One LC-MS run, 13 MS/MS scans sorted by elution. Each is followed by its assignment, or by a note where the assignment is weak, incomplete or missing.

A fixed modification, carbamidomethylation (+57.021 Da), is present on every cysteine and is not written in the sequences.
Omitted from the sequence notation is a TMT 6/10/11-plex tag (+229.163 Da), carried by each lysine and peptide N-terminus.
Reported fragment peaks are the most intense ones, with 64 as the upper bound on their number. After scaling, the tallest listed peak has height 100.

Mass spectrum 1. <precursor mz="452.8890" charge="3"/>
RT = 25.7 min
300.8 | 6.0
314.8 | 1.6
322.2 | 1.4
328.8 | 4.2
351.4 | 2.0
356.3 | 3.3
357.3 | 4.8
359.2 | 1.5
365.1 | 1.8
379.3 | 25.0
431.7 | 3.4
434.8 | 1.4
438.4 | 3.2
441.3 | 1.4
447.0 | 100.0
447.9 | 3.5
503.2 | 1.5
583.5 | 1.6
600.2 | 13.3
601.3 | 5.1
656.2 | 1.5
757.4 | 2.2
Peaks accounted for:
m/z 503.2: y5
m/z 600.2: y6
m/z 300.8: y6^2
m/z 359.2: b1
m/z 656.2: b3
m/z 328.8: b3^2
m/z 757.4: b4
m/z 379.3: b4^2
m/z 447.0: p-H2O^3
m/z 601.3: y6+i
Match: ECHTPGEAAR
Reliability: moderate, 65%
Measured neutral mass: 1355.645 Da

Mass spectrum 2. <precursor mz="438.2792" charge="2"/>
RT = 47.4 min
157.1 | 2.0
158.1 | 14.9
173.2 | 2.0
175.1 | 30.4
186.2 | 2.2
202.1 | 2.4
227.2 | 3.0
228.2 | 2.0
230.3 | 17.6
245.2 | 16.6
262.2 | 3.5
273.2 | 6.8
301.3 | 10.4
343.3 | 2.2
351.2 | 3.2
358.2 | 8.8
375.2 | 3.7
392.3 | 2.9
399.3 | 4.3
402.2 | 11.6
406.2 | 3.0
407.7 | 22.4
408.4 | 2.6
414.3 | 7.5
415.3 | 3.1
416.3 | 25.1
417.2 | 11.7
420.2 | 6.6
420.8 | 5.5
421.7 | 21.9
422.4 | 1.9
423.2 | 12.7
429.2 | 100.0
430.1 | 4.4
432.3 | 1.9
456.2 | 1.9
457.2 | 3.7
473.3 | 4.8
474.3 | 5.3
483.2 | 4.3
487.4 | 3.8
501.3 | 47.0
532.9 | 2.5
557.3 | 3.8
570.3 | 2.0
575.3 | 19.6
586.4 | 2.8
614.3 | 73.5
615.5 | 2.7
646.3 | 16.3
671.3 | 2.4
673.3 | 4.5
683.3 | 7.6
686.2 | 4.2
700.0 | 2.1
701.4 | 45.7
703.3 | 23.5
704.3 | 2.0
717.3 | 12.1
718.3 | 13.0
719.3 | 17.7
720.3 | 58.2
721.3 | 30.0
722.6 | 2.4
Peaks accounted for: no ion series assigned
Match: unknown
Measured neutral mass: 874.544 Da

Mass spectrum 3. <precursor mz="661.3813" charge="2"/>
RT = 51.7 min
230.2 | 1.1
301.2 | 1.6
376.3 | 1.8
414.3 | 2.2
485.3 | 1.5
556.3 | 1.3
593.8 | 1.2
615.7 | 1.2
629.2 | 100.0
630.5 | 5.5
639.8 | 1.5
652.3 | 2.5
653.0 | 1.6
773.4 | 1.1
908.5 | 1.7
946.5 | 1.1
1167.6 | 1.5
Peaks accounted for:
m/z 414.3: b2
m/z 652.3: p-H2O^2
Match: AIASYRQQR
Reliability: moderate, 70%
Measured neutral mass: 1320.748 Da

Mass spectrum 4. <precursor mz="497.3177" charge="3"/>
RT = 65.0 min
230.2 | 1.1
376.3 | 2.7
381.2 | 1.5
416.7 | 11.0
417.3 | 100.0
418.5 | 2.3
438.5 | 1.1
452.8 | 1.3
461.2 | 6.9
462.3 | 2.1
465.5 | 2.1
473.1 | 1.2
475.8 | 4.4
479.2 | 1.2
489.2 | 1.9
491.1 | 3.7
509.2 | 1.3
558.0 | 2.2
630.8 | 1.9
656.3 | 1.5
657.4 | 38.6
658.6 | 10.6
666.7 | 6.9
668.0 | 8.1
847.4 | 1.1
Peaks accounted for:
m/z 376.3: y1
m/z 657.4: y4
m/z 417.3: b3^2
m/z 558.0: b6^2
m/z 658.6: y4+i
Match: MKDPAIK
Reliability: low, 50%
Competing matches: MKDPALK (very low, 15%)
These differ only by I and L, which have the same mass.
Measured neutral mass: 1488.931 Da

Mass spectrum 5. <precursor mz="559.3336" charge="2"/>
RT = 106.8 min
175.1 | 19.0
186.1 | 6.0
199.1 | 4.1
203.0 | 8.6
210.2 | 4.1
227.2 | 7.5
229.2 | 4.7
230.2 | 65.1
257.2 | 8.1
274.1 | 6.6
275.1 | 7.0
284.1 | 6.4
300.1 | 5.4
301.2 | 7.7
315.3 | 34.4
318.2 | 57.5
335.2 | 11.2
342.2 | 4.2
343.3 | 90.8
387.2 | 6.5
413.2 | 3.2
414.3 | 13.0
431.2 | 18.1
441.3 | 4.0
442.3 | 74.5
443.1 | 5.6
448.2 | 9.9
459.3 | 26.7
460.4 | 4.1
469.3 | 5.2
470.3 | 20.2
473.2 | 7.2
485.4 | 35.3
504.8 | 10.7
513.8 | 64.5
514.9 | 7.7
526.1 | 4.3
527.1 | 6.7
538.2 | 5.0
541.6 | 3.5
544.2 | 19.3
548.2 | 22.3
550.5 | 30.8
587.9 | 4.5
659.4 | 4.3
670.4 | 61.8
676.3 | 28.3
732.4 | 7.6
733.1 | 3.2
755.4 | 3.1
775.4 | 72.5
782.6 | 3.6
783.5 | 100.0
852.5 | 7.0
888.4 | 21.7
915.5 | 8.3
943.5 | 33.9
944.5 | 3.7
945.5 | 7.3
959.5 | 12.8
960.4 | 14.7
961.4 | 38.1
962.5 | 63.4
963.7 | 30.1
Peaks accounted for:
m/z 175.1: y1
m/z 335.2: y2
m/z 448.2: y3
m/z 676.3: y5
m/z 775.4: y6
m/z 343.3: b1
m/z 442.3: b2
m/z 670.4: b4
m/z 783.5: b5
m/z 943.5: b6
m/z 431.2: y3-NH3
m/z 544.2: y4-NH3
m/z 315.3: a1
m/z 414.3: a2
m/z 915.5: a6
m/z 550.5: p-H2O^2
m/z 443.1: b2+i
m/z 944.5: b6+i
Match: LVDILCR
Reliability: moderate, 65%
Measured neutral mass: 1116.653 Da

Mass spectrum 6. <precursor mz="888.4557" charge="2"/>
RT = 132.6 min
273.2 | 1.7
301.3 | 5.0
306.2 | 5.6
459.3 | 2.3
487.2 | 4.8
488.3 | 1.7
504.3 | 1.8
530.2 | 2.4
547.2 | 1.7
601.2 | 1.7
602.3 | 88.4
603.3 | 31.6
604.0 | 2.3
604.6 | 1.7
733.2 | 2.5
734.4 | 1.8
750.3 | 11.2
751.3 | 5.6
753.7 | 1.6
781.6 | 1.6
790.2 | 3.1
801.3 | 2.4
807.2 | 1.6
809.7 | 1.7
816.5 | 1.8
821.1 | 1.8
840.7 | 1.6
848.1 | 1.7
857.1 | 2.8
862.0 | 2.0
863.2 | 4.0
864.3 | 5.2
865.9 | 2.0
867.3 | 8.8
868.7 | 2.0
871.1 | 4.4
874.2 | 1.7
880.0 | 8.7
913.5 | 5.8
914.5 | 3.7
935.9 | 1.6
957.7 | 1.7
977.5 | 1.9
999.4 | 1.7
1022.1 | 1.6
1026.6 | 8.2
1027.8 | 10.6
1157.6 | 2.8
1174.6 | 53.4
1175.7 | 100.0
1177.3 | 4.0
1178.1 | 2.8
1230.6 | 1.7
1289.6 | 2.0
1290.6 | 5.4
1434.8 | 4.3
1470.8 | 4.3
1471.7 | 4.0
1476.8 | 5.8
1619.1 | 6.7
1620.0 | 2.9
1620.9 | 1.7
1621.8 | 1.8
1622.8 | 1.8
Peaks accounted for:
m/z 306.2: y2
m/z 750.3: y6
m/z 1174.6: y10
m/z 1289.6: y11
m/z 301.3: b1
m/z 487.2: b2
m/z 602.3: b3
m/z 913.5: b6
m/z 1026.6: b7
m/z 1470.8: b11
m/z 530.2: y9-H2O^2
m/z 1157.6: y10-NH3
m/z 273.2: a1
m/z 459.3: a2
m/z 488.3: b2+i
m/z 603.3: b3+i
m/z 751.3: y6+i
m/z 914.5: b6+i
m/z 1471.7: b11+i
Match: AWDPTLLPSMEMR
Reliability: high, 90%
Chemical formula: C76[13C]4H127N18[15N]O22S2 | Measured neutral mass: 1774.897 Da | Order not shown by the fragments: P4-L6, P8-E11, M12-R13

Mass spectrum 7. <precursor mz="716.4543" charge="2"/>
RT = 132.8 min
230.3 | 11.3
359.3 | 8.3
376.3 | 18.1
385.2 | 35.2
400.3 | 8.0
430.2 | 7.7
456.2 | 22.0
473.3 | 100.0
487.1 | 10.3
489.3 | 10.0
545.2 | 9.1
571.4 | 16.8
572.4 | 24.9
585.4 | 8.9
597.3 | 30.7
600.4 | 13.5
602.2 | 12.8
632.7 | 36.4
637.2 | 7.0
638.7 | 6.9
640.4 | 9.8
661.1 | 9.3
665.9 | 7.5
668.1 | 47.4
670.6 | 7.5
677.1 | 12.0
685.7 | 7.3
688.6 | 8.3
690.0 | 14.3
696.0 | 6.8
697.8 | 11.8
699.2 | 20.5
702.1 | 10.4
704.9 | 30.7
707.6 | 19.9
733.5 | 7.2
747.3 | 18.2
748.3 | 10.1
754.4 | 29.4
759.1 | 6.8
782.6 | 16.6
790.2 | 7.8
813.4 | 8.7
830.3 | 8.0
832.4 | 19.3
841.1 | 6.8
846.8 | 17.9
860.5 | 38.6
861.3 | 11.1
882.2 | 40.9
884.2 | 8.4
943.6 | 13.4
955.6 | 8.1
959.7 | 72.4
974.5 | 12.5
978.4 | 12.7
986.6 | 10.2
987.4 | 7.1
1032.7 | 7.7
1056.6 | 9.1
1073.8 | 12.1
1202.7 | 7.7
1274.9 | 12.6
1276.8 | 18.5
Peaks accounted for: no ion series assigned
Match: unassigned
Measured neutral mass: 1430.894 Da

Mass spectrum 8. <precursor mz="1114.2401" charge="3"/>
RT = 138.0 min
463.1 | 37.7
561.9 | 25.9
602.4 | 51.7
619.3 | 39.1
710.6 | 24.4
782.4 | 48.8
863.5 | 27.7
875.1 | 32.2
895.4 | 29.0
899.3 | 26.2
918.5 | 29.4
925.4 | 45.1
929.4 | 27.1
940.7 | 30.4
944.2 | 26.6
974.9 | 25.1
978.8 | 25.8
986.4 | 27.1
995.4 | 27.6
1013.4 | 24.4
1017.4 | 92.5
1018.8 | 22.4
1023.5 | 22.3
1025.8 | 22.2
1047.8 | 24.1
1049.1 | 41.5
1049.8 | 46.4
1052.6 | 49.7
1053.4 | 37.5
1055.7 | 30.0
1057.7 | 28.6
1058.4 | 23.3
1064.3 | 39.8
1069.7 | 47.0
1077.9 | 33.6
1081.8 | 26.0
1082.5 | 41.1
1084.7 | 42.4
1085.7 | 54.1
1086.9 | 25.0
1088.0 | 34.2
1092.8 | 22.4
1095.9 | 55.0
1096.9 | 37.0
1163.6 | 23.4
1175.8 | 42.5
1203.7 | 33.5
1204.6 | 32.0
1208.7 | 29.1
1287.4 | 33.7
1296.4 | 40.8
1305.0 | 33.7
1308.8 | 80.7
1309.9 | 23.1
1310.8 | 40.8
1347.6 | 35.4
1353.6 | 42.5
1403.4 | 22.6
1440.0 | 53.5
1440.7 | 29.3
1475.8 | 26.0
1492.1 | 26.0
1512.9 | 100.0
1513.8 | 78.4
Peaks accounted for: no ion series assigned
Match: no confident match
Measured neutral mass: 3339.698 Da

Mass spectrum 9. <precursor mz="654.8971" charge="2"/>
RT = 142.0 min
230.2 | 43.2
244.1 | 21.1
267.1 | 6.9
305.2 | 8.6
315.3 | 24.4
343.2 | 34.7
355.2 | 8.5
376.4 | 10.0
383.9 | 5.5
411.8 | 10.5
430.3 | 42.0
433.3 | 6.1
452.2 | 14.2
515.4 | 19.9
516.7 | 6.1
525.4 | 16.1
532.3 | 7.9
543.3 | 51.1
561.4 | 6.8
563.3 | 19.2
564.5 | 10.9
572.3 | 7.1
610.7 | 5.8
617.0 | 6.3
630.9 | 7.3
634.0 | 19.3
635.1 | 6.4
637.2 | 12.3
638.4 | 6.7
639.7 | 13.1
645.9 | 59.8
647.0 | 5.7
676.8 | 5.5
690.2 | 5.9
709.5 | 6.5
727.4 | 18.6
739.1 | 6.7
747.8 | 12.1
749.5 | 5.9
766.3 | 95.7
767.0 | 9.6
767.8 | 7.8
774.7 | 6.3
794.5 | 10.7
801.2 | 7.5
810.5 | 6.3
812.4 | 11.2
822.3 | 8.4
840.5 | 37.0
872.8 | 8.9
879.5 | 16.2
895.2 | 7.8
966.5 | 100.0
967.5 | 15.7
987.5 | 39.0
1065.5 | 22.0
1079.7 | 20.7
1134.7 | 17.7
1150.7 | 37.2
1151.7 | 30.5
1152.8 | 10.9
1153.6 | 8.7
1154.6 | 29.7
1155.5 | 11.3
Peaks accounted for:
m/z 766.3: y6
m/z 879.5: y7
m/z 966.5: y8
m/z 343.2: b1
m/z 430.3: b2
m/z 543.3: b3
m/z 727.4: b5
m/z 840.5: b6
m/z 987.5: b7
m/z 1134.7: b8
m/z 452.2: y3-NH3
m/z 525.4: b3-H2O
m/z 709.5: b5-H2O
m/z 315.3: a1
m/z 515.4: a3
m/z 645.9: p-H2O^2
m/z 967.5: y8+i
Match: ISIPSIFFR
Reliability: very high, 98%
Chemical formula: C61[13C]4H102N13[15N]O14 | Measured neutral mass: 1307.780 Da | Order not shown by the fragments: P4-S5

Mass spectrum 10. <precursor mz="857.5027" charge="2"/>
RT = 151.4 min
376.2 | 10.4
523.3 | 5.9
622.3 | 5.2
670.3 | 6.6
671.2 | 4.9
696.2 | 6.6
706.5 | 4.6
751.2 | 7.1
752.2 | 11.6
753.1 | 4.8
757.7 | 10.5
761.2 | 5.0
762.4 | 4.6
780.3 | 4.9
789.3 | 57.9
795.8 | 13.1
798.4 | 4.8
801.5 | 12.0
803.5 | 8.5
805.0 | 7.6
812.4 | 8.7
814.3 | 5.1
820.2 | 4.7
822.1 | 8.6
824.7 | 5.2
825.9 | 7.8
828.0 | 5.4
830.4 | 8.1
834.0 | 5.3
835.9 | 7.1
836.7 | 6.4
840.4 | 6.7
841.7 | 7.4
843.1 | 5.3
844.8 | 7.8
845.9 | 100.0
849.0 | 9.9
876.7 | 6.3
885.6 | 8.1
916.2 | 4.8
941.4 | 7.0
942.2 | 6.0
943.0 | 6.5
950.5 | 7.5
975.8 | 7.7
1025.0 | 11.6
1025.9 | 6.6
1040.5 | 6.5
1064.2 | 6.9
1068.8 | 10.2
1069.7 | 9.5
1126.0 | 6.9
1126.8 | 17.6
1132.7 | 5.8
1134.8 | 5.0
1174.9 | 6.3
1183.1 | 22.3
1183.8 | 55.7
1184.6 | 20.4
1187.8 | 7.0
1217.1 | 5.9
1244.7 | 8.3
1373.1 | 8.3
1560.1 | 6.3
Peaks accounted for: no ion series assigned
Match: unidentified
Measured neutral mass: 1712.991 Da

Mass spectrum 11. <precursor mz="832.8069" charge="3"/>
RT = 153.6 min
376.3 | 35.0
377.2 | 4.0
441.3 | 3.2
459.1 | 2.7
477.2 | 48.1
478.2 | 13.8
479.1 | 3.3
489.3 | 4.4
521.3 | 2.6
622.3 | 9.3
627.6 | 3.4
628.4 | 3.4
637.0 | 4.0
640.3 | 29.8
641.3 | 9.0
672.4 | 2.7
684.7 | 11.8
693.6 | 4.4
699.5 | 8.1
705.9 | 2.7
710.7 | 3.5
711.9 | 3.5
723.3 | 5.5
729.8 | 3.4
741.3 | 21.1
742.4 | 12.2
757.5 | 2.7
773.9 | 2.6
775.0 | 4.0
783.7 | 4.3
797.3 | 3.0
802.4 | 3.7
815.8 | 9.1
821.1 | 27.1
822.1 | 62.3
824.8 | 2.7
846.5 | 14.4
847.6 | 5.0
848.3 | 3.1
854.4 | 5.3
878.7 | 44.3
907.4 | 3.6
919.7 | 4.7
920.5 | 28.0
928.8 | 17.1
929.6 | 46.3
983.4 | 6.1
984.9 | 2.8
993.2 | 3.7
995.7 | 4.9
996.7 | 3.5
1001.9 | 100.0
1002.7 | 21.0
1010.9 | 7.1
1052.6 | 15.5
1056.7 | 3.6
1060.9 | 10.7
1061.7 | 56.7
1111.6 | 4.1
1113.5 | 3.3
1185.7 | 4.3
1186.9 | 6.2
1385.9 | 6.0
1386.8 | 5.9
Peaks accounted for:
m/z 376.3: y1
m/z 477.2: y2
m/z 640.3: y3
m/z 741.3: y4
m/z 854.4: y5
m/z 983.4: y6
m/z 1111.6: y7
m/z 699.5: b5
m/z 846.5: b6
m/z 1056.7: b8
m/z 1185.7: b9
m/z 637.0: b10^2
m/z 1385.9: b11
m/z 693.6: b11^2
m/z 757.5: b12^2
m/z 822.1: b13^2
m/z 878.7: b14^2
m/z 928.8: b15^2
m/z 1060.9: b17^2
m/z 622.3: y3-H2O
m/z 1001.9: b16-H2O^2
m/z 920.5: b15-H2O^2 or b15-NH3^2
m/z 377.2: y1+i
m/z 478.2: y2+i
m/z 641.3: y3+i
m/z 742.4: y4+i
m/z 847.6: b6+i
m/z 1386.8: b11+i
Match: VIGAEFPLESIQEITYTK
Reliability: very high, 99%
Chemical formula: C110[13C]8H188N22[15N]2O34 | Measured neutral mass: 2495.399 Da | Order not shown by the fragments: V1-E5, P7-L8

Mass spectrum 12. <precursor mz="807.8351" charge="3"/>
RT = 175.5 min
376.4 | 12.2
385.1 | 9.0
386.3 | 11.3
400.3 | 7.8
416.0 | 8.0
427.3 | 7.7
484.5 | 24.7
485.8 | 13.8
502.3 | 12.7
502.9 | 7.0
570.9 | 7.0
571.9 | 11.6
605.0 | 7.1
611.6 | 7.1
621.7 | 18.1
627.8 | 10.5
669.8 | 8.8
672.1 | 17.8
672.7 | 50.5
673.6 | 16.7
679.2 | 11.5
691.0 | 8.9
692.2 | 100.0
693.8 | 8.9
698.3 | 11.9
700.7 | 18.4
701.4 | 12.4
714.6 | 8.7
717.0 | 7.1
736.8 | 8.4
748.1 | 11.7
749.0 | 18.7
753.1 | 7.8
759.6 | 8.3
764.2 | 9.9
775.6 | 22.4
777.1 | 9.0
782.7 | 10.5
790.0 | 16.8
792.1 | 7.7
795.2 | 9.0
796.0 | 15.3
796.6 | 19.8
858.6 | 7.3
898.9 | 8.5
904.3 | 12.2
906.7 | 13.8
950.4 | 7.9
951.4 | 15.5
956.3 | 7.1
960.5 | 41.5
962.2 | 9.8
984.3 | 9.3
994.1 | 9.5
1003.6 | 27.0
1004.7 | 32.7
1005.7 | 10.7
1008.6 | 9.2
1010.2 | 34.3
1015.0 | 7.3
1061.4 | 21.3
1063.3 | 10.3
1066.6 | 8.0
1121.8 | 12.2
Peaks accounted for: no ion series assigned
Match: unknown
Measured neutral mass: 2420.483 Da

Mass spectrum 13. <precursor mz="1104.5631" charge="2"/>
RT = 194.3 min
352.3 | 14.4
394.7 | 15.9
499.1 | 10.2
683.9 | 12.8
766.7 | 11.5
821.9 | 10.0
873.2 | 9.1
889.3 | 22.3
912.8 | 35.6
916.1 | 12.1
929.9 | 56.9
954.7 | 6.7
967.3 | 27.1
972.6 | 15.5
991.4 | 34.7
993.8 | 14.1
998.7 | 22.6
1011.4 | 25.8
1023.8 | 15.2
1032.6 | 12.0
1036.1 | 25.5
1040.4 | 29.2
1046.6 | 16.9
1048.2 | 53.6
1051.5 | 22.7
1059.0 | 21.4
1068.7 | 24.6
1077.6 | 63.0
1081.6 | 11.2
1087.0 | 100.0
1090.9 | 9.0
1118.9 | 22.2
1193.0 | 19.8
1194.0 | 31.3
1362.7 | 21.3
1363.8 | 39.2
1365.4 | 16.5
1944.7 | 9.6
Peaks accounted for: no ion series assigned
Match: not identified
Measured neutral mass: 2207.112 Da

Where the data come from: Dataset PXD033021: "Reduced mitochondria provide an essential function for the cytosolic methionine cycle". Sample source (organism): Paratrimastix pyriformis. The sample: material: cells; tmt channels: differential centrifugation subcellular fractions (LOPIT). The digest was prepared with trypsin. MS instrument: Orbitrap Fusion | fragmentation: CID. Low-resolution MS/MS; allow 0.5 m/z on fragment masses.